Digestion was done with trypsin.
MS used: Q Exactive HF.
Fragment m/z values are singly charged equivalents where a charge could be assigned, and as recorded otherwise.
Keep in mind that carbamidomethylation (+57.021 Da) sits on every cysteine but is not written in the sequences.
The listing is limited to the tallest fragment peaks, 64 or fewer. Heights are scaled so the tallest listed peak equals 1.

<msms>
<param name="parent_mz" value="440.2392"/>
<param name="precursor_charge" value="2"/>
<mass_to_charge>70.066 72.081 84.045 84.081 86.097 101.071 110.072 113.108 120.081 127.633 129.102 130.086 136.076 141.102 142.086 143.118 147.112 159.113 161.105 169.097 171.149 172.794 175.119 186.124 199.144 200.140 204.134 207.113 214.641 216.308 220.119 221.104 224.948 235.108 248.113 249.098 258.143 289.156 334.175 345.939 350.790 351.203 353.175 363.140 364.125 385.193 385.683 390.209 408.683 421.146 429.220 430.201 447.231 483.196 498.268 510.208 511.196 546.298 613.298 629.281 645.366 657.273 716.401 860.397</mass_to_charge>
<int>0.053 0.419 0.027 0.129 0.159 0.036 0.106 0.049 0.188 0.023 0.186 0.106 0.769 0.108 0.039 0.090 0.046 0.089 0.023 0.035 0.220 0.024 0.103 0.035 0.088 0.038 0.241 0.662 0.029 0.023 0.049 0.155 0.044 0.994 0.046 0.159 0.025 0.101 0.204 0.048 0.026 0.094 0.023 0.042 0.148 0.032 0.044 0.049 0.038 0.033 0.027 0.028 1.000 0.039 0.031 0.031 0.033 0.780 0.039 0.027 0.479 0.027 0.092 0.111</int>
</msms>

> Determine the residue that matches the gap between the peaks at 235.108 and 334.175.
The residue matching the gap of 99.067 is valine (V), residue mass 99.068.

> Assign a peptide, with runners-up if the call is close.
  YAVVGTGGR, probability 0.99

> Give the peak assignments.
immonium V = 72.081, immonium Y = 136.076, VV-CO internal = 171.149, y1 = 175.119, VV internal = 199.144, a2 = 207.113, b2 = 235.108, VGT internal = 258.143, b3 = 334.175, y4 = 390.209, y5-H2O = 429.220, y5-NH3 = 430.201, y5 = 447.231, y6 = 546.298, y7 = 645.366, y8 = 716.401

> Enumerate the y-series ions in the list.
y1, y4, y5, y6, y7 and y8.